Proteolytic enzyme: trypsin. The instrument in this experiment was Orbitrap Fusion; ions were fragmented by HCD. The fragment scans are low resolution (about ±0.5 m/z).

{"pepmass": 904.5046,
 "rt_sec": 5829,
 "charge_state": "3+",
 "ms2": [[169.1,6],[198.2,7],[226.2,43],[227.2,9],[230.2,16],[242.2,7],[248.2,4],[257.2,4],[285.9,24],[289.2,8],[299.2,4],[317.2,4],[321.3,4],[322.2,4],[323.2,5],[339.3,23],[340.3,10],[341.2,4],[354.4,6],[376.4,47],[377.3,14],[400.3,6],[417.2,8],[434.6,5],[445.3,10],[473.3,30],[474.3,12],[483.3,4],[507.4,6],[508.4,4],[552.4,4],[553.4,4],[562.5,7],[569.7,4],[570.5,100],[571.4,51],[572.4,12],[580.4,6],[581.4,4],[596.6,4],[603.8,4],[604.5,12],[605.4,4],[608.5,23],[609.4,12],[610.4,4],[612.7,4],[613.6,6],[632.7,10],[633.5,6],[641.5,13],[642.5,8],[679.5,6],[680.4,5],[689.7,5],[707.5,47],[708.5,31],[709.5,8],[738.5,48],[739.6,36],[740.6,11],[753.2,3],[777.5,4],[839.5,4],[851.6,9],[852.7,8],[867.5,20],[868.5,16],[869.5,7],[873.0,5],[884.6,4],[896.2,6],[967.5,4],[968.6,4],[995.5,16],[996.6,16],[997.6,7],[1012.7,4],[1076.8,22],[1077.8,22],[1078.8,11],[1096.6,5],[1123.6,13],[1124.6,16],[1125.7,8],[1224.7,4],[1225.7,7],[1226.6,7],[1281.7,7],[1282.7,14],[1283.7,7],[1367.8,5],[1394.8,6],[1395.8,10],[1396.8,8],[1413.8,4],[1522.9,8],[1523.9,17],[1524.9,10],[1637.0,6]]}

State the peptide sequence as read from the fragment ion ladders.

The precursor at m/z 904.5046 with charge 3+ has a neutral mass of 2710.492 Da.

The y ions, taken from the C-terminus, build up from water plus a proton (19.018):
y1 376.4: +357.4 = K(+229.16)
y2 473.3: +96.9 = P
y3 570.5: +97.2 = P
y4 641.5: +71.0 = A
y5 738.5: +97.0 = P
y6 851.6: +113.1 = L/I
y8 1076.8: +225.2 = a gap that fits P + Q (order open)
End of the y ladder to MH+: 1634.7 = residues left unassigned

The b ions, taken from the N-terminus, build up from a proton (1.007):
b1 317.2: +316.2 = S with the terminal +229.16
b2 445.3: +128.1 = Q
b3 608.5: +163.2 = Y
b4 707.5: +99.0 = V
b5 867.5: +160.0 = C(+57.02)
b6 995.5: +128.0 = Q
b7 1123.6: +128.1 = Q
b8 1224.7: +101.1 = T
b9 1281.7: +57.0 = G
b10 1394.8: +113.1 = L/I
b11 1522.9: +128.1 = Q

From b 1522.9, y 1076.8 and the neutral mass: 112.8 = L/I

The steps fix (+229.16)-SQYVC(+57.02)QQTGLQL{225.2}LPAPPK(+229.16), where a mass stands for residues that they leave open. L stands for leucine or isoleucine, which have the same mass.

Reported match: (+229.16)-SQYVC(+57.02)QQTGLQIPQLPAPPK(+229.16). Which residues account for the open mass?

PQ accounts for the 225.2 gap (calc. 225.111).
Whole peptide: calculated 2710.488 Da, measured 2710.492.

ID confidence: very high
Labelled peaks:
376.4  y1
473.3  y2
570.5  y3
285.9  y3^2
641.5  y4
321.3  y4^2
738.5  y5
851.6  y6
1076.8  y8
317.2  b1
445.3  b2
608.5  b3
707.5  b4
867.5  b5
995.5  b6
1123.6  b7
1224.7  b8
1281.7  b9
1394.8  b10
1522.9  b11
552.4  y3-H2O
580.4  a3
679.5  a4
839.5  a5
967.5  a6
377.3  y1 M+1
474.3  y2 M+1
609.4  b3 M+1